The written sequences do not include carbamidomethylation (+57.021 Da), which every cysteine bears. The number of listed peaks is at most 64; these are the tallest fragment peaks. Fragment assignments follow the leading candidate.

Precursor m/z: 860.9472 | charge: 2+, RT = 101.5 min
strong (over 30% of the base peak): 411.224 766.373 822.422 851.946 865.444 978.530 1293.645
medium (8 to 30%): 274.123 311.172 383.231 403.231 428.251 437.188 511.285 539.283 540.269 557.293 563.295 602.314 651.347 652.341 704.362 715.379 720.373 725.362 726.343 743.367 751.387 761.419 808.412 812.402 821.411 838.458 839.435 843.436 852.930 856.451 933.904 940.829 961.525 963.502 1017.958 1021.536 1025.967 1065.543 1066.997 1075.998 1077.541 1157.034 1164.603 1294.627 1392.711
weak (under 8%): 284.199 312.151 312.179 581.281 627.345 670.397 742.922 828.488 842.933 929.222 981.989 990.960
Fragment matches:
  403.231 y3
  651.347 y5
  766.373 y6
  865.444 y7
  978.530 y8
  1164.603 y9
  1293.645 y10
  1392.711 y11
  428.251 b4
  557.293 b5
  743.367 b6
  856.451 b7
  311.172 b3-H2O
  312.151 b3-NH3
  411.224 b4-NH3
  539.283 b5-H2O
  540.269 b5-NH3
  725.362 b6-H2O
  726.343 b6-NH3
  839.435 b7-NH3
  715.379 a6
  851.946 precursor-H2O(2+)
Putative peptide: QTVVEWIVDTFIDR (0.99)
Formula: C79H121N19O24; Calculated mass: 1719.8832 Da; Mass error: -1.9 ppm; Explained intensity: 56%; Cleavages seen: 8 of 13; Precursor neutral mass: 1719.880 Da; Residues the ladder does not order: Q1-V3, T10-F11, I12-R14

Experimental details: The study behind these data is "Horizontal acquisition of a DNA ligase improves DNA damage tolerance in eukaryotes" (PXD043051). The sample derives from Adineta vaga. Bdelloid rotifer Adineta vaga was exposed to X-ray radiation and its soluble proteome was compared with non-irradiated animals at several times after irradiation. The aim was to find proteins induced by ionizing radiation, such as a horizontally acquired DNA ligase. Recorded for this sample: material: whole animal soluble protein extract. Proteins were digested with trypsin. Mass spectrometer: timsTOF Pro.